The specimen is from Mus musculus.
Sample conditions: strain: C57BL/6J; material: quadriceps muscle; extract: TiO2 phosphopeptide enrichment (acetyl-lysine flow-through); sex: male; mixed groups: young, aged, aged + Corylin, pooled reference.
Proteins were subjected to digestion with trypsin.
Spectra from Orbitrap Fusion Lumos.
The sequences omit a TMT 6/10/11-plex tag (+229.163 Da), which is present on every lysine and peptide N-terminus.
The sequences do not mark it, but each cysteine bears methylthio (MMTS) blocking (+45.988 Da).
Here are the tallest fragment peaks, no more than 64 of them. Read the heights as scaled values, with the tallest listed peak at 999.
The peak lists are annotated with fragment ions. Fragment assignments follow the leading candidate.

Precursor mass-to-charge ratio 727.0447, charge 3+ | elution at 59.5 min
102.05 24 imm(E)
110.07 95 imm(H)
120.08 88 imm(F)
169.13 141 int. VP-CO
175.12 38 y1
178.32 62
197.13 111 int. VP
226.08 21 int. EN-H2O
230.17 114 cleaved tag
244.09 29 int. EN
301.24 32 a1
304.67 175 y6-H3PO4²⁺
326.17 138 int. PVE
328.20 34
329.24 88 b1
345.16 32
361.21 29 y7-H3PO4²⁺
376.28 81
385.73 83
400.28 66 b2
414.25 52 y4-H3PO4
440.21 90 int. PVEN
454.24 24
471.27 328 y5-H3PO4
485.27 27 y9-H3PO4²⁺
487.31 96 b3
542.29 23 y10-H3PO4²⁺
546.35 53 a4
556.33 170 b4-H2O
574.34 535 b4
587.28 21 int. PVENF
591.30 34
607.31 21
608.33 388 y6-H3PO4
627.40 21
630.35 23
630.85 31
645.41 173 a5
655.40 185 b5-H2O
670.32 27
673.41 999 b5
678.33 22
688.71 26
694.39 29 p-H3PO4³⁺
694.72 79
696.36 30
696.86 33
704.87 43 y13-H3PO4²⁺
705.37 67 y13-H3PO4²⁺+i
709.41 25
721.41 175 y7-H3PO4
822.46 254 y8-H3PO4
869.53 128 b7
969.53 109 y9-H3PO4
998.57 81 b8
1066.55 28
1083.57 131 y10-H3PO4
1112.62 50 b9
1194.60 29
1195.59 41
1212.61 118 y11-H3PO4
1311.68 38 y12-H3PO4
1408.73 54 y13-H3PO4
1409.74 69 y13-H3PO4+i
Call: VASSVPVENFTIHGGLS[+79.9663]R
Certainty: 99%
Chemical formula: C90[13C]4H153N25[15N]O31P | Monoisotopic mass: 2178.1037 Da | Explained intensity: 88% | Backbone bonds with an ion: 9 of 17 | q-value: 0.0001 | Neutral mass: 2178.112 Da | Order not fixed by the main ion series: P6-V7, F10-S17